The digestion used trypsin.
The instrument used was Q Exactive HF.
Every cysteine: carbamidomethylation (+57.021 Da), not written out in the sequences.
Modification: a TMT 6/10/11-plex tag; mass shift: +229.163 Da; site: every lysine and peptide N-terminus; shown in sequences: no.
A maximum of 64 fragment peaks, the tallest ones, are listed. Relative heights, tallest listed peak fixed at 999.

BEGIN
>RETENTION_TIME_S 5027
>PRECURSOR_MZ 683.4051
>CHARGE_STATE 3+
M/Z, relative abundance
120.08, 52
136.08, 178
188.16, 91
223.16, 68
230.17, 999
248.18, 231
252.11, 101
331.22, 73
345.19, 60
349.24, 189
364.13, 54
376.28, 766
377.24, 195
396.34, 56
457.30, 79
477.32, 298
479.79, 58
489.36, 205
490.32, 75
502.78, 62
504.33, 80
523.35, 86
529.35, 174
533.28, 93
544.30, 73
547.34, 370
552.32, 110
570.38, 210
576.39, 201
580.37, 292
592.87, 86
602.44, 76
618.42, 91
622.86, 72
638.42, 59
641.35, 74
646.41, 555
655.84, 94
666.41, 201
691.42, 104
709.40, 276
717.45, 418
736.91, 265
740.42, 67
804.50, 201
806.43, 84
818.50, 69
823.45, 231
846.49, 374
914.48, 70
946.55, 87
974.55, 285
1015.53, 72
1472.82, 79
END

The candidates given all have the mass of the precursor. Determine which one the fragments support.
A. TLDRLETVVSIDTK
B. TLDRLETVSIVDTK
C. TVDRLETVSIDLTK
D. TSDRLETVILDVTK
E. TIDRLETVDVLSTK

Answer D: TSDRLETVILDVTK.

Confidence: confident
Peaks accounted for:
- whole tag, 230.17
- b1+, 331.22
- b4++, 345.19
- y1+, 376.28
- y2+, 477.32
- b3+, 533.28
- y3+, 576.39
- b9++, 622.86
- y4+, 691.42
- b11++, 736.91
- y5+, 804.50
- b6-NH3+, 914.48
- b7-NH3+, 1015.53
- b11+, 1472.82